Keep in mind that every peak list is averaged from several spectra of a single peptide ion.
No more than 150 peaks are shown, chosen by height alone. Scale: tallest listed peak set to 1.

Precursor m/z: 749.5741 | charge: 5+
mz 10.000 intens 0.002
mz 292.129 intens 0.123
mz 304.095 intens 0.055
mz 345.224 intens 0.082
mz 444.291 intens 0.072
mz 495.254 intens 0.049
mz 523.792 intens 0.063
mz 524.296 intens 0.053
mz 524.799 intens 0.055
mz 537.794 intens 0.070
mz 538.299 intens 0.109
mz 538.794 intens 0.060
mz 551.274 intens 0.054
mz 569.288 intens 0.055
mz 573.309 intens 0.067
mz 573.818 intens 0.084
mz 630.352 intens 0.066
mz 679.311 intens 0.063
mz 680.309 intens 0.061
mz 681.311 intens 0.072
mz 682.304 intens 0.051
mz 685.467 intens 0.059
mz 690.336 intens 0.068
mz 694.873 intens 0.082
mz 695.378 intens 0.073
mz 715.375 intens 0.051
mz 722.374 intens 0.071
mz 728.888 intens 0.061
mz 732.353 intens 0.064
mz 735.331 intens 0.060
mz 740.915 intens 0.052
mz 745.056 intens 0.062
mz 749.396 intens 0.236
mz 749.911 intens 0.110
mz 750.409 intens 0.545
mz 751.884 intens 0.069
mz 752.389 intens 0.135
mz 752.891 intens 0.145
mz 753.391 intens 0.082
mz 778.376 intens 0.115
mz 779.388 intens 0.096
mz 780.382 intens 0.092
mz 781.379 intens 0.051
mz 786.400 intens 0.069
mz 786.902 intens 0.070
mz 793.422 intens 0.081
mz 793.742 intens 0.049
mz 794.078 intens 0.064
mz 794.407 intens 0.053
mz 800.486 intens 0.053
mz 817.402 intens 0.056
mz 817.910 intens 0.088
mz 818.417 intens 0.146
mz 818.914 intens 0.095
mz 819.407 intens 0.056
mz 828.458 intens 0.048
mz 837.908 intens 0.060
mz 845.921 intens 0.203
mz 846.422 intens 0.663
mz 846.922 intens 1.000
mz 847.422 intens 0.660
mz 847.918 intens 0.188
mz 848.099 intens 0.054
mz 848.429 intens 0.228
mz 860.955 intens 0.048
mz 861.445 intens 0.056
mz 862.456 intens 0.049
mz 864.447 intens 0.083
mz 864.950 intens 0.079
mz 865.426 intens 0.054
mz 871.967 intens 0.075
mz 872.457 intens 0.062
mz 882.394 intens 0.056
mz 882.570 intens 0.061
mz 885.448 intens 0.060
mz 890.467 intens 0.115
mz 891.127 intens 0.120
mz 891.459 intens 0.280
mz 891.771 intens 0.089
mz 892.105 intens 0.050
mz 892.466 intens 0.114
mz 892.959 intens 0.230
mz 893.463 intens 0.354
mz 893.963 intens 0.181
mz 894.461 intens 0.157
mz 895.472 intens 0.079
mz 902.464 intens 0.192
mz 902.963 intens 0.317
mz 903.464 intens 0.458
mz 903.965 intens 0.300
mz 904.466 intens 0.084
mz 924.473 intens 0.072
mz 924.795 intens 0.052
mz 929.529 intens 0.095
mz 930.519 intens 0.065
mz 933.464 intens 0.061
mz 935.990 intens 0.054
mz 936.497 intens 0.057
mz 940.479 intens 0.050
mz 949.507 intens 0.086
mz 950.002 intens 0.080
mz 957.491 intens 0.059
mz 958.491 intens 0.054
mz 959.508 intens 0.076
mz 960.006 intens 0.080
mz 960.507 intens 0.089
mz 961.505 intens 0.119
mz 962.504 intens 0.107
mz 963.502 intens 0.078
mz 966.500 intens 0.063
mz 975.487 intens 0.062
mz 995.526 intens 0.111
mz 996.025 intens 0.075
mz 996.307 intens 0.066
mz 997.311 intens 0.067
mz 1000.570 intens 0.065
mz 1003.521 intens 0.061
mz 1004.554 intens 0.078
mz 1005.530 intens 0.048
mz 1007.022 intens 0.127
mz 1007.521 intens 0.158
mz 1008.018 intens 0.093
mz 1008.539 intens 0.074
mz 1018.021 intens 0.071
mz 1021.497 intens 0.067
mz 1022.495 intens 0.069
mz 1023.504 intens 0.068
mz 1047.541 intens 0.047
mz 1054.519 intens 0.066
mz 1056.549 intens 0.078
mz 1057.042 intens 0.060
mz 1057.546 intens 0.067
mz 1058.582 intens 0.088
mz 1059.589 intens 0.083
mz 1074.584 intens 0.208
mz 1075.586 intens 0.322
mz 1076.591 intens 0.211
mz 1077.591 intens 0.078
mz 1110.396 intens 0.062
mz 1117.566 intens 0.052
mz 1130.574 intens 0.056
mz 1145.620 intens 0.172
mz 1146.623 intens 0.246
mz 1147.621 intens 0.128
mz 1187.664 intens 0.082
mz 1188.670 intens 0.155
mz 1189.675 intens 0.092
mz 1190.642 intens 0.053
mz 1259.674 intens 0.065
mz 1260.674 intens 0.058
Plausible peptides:
#1 LAAPSEYNQVEYFSNVKPDLFADVIN[Deamidated]KFMAHGK - highly likely
Elemental formula: C172H255N41O51S
Calculated monoisotopic mass: 3742.8341 Da
Cleavages seen: 13 of 32
Source protein: Cytochrome bo(3) ubiquinol oxidase subunit 2 (cyoA, P0ABJ1)
Position in protein: 254-286
Order not fixed by the main ion series: L1-E6, Q9-V10, F13-V16, P18-D23, F28-K33
Peak assignments:
  523.792 y9++
  524.296 y9++ iso1
  524.799 y9++ iso2
  551.274 b6-H2O
  569.288 b6
  573.309 y10++
  573.818 y10++ iso1
  690.336 y6
  732.353 b7
  793.742 y21+++
  794.078 y21+++ iso1
  794.407 y21+++ iso2
  818.417 y7
  819.407 y7 iso1
  846.422 b8
  847.422 b8 iso1
  848.099 y22+++
  848.429 b8 iso2
  891.127 y23+++
  891.459 y23+++ iso1
  893.463 y16-H2O++
  893.963 y16-H2O++ iso1
  894.461 y16-H2O++ iso2
  902.464 y16++
  902.963 y16++ iso1
  903.464 y16++ iso2
  903.965 y16++ iso3
  933.464 y8
  957.491 y17-H2O++
  966.500 y17++
  1007.022 y18-H2O++
  1007.521 y18-H2O++ iso1
  1008.018 y18-H2O++ iso2
  1145.620 y10

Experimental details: The specimen is from Escherichia coli. These are HCD spectra.